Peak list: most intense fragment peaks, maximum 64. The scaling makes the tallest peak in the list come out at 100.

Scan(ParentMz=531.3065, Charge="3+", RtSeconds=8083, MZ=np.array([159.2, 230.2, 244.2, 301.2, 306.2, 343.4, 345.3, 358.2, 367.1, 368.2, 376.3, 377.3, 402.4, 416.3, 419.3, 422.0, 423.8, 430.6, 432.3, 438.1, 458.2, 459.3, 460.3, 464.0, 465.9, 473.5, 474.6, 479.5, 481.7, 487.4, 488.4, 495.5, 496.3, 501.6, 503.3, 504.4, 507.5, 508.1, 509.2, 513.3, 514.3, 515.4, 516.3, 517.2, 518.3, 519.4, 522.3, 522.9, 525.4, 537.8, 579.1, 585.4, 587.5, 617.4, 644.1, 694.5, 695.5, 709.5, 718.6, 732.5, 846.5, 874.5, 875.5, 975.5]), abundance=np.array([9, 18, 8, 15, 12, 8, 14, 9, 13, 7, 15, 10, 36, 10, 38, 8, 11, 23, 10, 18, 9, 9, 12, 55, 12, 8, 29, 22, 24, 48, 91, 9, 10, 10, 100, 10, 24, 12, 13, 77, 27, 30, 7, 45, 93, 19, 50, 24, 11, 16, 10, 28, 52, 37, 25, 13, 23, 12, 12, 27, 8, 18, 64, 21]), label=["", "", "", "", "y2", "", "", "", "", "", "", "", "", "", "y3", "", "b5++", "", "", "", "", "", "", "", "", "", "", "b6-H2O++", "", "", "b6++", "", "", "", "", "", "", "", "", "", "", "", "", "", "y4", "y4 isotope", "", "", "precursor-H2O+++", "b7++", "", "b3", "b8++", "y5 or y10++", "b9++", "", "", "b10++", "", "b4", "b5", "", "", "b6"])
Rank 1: [TMT6plex]-ELLFNEVVIMR
How sure: 0.99
Mods: a TMT 6/10/11-plex tag on the N-terminus | Calculated monoisotopic mass: 1590.9006 Da | Precursor mass error: -1.9 ppm | Matched intensity: 34% | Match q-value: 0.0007 | Observed mass: 1590.898 Da

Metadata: Sample from Homo sapiens. Peptides were produced with trypsin as the protease. These are CID spectra acquired on Orbitrap Fusion Lumos. Low-resolution MS/MS; allow 0.5 m/z on fragment masses.